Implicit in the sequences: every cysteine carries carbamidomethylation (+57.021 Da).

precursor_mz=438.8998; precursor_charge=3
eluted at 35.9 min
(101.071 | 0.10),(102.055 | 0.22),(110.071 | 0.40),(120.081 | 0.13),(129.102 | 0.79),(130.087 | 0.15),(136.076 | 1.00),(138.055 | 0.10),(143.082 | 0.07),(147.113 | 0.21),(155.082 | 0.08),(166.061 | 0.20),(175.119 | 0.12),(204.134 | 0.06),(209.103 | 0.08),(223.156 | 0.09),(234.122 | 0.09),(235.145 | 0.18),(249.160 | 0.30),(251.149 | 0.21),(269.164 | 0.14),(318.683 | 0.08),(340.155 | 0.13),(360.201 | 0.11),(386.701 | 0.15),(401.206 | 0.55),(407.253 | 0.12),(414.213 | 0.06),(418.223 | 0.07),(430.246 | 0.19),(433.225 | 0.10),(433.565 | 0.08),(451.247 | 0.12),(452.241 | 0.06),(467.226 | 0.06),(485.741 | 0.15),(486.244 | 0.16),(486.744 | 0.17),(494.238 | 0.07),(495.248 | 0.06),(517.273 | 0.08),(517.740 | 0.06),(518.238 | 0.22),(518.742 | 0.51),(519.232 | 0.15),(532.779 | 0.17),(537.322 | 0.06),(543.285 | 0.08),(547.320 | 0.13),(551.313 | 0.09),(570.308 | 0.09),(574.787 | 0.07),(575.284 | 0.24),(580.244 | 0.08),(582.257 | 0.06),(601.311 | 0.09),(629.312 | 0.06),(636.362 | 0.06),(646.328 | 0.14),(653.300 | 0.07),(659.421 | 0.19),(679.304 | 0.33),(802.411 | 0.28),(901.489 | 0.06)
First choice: IHYVGVNDRNK (confidence 0.90)
Mods: none
Formula: C57H91N19O17
Calculated mass: 1313.6840 Da
Mass error: -4.9 ppm
Intensity explained: 43%
Backbone bonds with an ion: 7 of 10
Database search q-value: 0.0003
Order not fixed by the main ion series: N7-N10
Annotation: 110.071 is H immonium; 129.102 is y1-H2O+; 130.087 is y1-NH3+; 136.076 is Y immonium; 147.113 is y1+; 223.156 is a2+; 251.149 is b2+; 401.206 is y10+++; 414.213 is b3+; 433.225 is prec-NH3+++; 451.247 is y8++; 532.779 is y9++; 570.308 is b5+; 601.311 is y10++; 629.312 is y5-NH3+; 646.328 is y5+; 802.411 is y7+; 901.489 is y8+

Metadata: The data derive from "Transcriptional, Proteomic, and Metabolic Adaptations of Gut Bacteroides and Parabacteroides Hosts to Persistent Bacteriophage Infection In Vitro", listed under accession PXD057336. The digestion used trypsin. Spectra from Orbitrap Exploris 480, fragmentation method HCD.